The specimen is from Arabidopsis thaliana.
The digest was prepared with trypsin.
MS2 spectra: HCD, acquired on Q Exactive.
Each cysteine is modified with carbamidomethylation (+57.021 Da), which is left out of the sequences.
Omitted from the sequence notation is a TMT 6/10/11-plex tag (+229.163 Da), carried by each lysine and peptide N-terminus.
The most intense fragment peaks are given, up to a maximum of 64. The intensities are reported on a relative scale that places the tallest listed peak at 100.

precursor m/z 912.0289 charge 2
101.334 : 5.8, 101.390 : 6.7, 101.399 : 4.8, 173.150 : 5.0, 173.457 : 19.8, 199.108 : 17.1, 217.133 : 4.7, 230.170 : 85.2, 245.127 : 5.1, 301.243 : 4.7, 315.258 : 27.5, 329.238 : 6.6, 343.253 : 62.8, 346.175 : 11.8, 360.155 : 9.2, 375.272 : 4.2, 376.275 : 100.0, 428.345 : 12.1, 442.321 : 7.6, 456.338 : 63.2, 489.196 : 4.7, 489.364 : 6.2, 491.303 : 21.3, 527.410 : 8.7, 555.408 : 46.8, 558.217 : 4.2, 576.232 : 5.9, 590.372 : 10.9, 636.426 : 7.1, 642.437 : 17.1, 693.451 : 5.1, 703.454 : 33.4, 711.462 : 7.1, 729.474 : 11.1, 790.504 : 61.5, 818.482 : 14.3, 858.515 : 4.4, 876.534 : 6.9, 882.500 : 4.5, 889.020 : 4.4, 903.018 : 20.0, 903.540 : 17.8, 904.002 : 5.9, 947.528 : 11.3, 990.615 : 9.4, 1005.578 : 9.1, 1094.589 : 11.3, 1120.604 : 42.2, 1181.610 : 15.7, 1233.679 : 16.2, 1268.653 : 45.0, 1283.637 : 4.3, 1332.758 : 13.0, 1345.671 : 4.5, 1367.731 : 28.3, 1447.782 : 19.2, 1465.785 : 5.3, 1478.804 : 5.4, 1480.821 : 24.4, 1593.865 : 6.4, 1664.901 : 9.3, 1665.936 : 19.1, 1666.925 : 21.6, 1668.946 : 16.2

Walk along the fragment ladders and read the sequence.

For precursor m/z 912.0289 and charge 2+: neutral mass 1822.043 Da.

y ions read from the C-terminal end; the starting point is water plus a proton (19.018):
y1 376.275: +357.257 = K(+229.16)
y2 491.303: +115.028 = D
y3 590.372: +99.069 = V
y4 703.454: +113.082 = L/I
y5 818.482: +115.028 = D
y6 947.528: +129.046 = E
y7 1094.589: +147.061 = F
y8 1181.610: +87.021 = S
y9 1268.653: +87.043 = S
y10 1367.731: +99.078 = V
y11 1480.821: +113.090 = L/I
Mass difference, last y ion to MH+: 342.23 = L/I with the terminal +229.16

Stepping through the b ions from the N-terminus, beginning from a proton (1.007):
b1 343.253: +342.246 = L/I with the terminal +229.16
b2 456.338: +113.085 = L/I
b3 555.408: +99.070 = V
b4 642.437: +87.029 = S
b5 729.474: +87.037 = S
b6 876.534: +147.060 = F
b7 1005.578: +129.044 = E
b8 1120.604: +115.026 = D
b9 1233.679: +113.075 = L/I
b10 1332.758: +99.079 = V
b11 1447.782: +115.024 = D
Subtracting water and the last b ion from MH+: 357.26 = K(+229.16)

Peptide: LIVSSFEDLVDK | calculated mass: 1822.049 Da. The mass differences alone cannot distinguish L from I.

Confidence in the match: very strong, 99%
Labelled peaks: [(376.275, "y1"), (491.303, "y2"), (590.372, "y3"), (703.454, "y4"), (818.482, "y5"), (947.528, "y6"), (1094.589, "y7"), (1181.610, "y8"), (1268.653, "y9"), (1367.731, "y10"), (1480.821, "y11"), (343.253, "b1"), (456.338, "b2"), (555.408, "b3"), (642.437, "b4"), (729.474, "b5"), (876.534, "b6"), (1005.578, "b7"), (1120.604, "b8"), (1233.679, "b9"), (1332.758, "b10"), (1447.782, "b11"), (711.462, "b5-H2O"), (858.515, "b6-H2O"), (315.258, "a1"), (428.345, "a2"), (527.410, "a3"), (903.018, "p-H2O²⁺"), (230.170, "whole tag")]